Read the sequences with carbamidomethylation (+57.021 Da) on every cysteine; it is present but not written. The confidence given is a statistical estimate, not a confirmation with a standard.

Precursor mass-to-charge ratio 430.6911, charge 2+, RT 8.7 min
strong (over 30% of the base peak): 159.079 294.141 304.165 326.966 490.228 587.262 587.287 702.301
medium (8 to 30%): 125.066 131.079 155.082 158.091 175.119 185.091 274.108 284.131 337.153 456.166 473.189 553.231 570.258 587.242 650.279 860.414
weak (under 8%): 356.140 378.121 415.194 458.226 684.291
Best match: SADPGEER (prob. 0.99)
Explained intensity: 66%
Neutral mass: 859.368 Da
Residues whose order the peaks leave open: S1-A2, G5-E6
Fragment assignments: 175.12: y1 +R | 304.17: y2 +E | 490.23: y4 +GE | 587.29: y5 +P | 294.14: y5++ | 702.30: y6 +D | 159.08: b2 +SA | 274.11: b3 +D | 158.09: y1-NH3 | 415.19: y3-H2O | 473.19: y4-NH3 | 570.26: y5-NH3 | 684.29: y6-H2O | 131.08: a2 | 155.08: internal PG | 284.13: internal ADP

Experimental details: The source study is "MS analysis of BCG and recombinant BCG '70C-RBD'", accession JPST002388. The sample: organism: Mycobacterium bovis BCG; medium: Sauton medium; extract: SDS-PAGE gel band, in-gel trypsin digest. Cleaved with trypsin. For these measurements the instrument was TripleTOF 5600.